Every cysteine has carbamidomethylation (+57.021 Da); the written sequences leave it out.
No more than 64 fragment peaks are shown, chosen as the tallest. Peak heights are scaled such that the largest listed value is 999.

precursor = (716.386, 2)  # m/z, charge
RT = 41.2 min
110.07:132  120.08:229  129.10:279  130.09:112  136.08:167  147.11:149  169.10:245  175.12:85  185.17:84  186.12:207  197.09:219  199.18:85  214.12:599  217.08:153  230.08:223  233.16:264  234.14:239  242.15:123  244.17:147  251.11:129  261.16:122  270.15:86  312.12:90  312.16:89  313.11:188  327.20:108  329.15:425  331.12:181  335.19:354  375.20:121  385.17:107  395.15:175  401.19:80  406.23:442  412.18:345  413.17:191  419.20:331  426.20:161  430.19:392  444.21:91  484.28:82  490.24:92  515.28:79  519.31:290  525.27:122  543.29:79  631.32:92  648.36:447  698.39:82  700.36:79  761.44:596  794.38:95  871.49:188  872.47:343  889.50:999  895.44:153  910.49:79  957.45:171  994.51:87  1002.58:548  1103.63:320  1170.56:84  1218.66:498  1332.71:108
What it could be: {"VNDTIQLEIATSK": "secure"}
Modified residues: none
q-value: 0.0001
Protein match: 40S ribosomal protein S4 (PSYICH_LOCUS8895, A0A9P0CVN0)
Location: 156-168
Organism: Psylliodes chrysocephalus
Precursor neutral mass: 1430.757 Da
Order not fixed by the main ion series: none
Peak identities: {"889.50": "y8+", "214.12": "b2+", "761.44": "y7+", "1002.58": "y9+", "1218.66": "y11+", "648.36": "y6+", "406.23": "y4+", "329.15": "b3+", "430.19": "b4+", "335.19": "y3+", "412.18": "b4-H2O+", "872.47": "y8-NH3+", "1103.63": "y10+", "519.31": "y5+", "129.10": "y1-H2O+", "234.14": "y2+", "230.08": "ND internal", "197.09": "b2-NH3+", "186.12": "a2+", "413.17": "b4-NH3+", "871.49": "y8-H2O+", "313.11": "NDT-H2O internal", "331.12": "NDT internal", "217.08": "DT internal", "147.11": "y1+", "242.15": "IQ internal", "525.27": "b5-H2O+", "130.09": "y1-NH3+", "1332.71": "y12+", "631.32": "y6-NH3+", "444.21": "NDTI internal", "312.12": "b3-NH3+", "484.28": "IQLE internal"}

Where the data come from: The sample derives from Psylliodes chrysocephalus. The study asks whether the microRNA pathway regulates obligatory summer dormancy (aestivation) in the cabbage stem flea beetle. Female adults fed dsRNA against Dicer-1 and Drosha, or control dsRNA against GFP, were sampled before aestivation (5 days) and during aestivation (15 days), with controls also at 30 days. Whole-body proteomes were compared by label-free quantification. Sample details: material: whole body, adult females (pool of 4). Protein digestion was performed with trypsin. Acquisition: HCD on Q Exactive.